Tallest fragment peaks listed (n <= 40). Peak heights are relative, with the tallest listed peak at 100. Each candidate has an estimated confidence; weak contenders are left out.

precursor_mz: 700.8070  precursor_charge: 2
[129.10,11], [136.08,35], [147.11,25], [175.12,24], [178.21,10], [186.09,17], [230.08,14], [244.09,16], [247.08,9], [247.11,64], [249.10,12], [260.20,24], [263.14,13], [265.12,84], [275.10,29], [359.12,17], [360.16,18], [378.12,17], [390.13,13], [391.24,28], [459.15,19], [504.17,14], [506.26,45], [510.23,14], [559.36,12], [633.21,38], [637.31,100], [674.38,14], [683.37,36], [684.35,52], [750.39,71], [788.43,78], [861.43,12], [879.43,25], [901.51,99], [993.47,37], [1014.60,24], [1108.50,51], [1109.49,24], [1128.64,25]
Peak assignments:
y1	147.11
y2	260.20
y3	391.24
y4	506.26
y5	637.31
y6	750.39
y7	879.43
y8	993.47
y9	1108.50
y1-H2O	129.10
y7-H2O	861.43
b2-H2O	275.10
b3-H2O	390.13
b4-H2O	504.17
b5-H2O	633.21
a2	265.12
int(DN)	230.08
int(NE)	244.09
int(DNE)	359.12
int(IMD)	360.16
int(MDM)	378.12
Y immonium	136.08
Putative peptide: EYDNEIMDMLK
Match confidence: 99%
Other candidates: none found
Chemical formula: C59H93N13O22S2 | Monoisotopic mass: 1399.6000 Da | Precursor mass error: -0.4 ppm | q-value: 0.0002 | Stretches of unproven order: E1-Y2

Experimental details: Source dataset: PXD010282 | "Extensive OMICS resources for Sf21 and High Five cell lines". The study covers Spodoptera frugiperda and Trichoplusia ni. The sample: strain: High Five; material: cells; extract: tryptic peptides, high pH reversed-phase prefractionated; method: MaxQuant Andromeda peak list, HCD FTMS. Enzyme: trypsin. Where isotope peaks gave a fragment's charge, it was converted to its singly charged m/z.